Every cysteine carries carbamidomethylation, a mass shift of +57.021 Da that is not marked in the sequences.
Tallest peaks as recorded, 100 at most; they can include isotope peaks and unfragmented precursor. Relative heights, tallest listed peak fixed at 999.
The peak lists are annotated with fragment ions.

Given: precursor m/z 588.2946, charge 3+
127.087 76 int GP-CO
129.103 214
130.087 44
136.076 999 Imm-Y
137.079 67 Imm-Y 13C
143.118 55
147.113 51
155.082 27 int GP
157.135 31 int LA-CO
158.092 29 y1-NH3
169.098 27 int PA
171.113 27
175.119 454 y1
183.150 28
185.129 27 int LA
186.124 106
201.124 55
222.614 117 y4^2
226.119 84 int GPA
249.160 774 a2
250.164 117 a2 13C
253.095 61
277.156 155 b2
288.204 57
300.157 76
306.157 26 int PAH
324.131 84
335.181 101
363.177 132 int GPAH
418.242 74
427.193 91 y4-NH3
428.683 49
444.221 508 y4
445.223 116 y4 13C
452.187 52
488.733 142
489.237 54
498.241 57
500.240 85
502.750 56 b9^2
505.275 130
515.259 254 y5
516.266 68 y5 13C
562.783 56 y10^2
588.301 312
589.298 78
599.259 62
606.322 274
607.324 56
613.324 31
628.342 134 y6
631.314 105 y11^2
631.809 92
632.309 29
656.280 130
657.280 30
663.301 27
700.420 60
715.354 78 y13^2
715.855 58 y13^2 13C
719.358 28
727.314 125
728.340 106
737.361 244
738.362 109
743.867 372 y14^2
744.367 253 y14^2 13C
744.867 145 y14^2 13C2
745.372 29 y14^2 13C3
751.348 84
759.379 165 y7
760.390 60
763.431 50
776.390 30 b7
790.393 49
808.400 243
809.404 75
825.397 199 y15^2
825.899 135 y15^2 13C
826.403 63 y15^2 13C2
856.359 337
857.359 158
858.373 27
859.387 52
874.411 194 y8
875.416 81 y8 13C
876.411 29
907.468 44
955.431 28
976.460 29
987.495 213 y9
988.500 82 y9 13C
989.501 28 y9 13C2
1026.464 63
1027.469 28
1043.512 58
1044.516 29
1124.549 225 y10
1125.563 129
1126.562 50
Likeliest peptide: LYGPAHHLDMLAPGDR
Confidence in the match: firm
Next best: nothing close
Formula: C78H119N23O22S
Explained intensity: 58%
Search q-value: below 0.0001
Protein match: Uncharacterized protein (Pden_2526, A1B519)
Residues: 113-128
Organism: Paracoccus denitrificans
Likely co-fragmented peptide: DHAAGFGAEVAMTSTAAR, charge 3, m/z 588.28; its peaks: 253.095 b2, 324.131 b3, 418.242 y4, 452.187 b5, 505.275 y5, 599.259 b6, 606.322 y6, 656.280 b7, 727.314 b8, 737.361 y7, 808.400 y8, 856.359 b9, 907.468 y9, 955.431 b10, 1026.464 b11

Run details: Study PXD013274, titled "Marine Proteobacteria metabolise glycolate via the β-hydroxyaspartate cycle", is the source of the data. Derived from Paracoccus denitrificans PD1222. Recorded for this sample: strain: PD1222; material: cells; time: mid-exponential phase; extract: SDS lysate, tryptic peptides (SP3). For digestion, trypsin was used. Spectra from Q Exactive.